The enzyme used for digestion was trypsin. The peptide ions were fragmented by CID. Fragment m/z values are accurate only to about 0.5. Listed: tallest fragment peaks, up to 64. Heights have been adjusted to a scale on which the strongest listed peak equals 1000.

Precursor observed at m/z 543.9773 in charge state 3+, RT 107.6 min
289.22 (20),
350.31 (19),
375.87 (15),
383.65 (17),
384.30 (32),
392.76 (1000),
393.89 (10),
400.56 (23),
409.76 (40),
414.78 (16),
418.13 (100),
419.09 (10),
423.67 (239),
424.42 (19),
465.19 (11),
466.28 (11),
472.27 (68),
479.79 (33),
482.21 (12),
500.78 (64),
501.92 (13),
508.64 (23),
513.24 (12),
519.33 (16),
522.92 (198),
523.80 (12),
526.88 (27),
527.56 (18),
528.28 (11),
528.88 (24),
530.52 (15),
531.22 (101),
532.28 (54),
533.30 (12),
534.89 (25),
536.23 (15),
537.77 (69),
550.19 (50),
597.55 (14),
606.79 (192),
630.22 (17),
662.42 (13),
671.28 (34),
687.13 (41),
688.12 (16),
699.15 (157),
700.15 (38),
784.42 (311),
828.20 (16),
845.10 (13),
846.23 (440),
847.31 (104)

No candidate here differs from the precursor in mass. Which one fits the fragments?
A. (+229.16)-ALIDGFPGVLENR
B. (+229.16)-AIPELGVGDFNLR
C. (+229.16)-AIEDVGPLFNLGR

It is A, (+229.16)-ALIDGFPGVLENR.

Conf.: 0.99
Fragment ions: y7++ = 392.76; b6+ = 846.23; y7+ = 784.42; b6++ = 423.67; b10++ = 606.79; b5+ = 699.15; b6+ isotope = 847.31; y4+ = 531.22; y3+ = 418.13; b7++ = 472.27; b8++ = 500.78; b9++ = 550.19; y6+ = 687.13; b5+ isotope = 700.15; y6+ isotope = 688.12; y3+ isotope = 419.09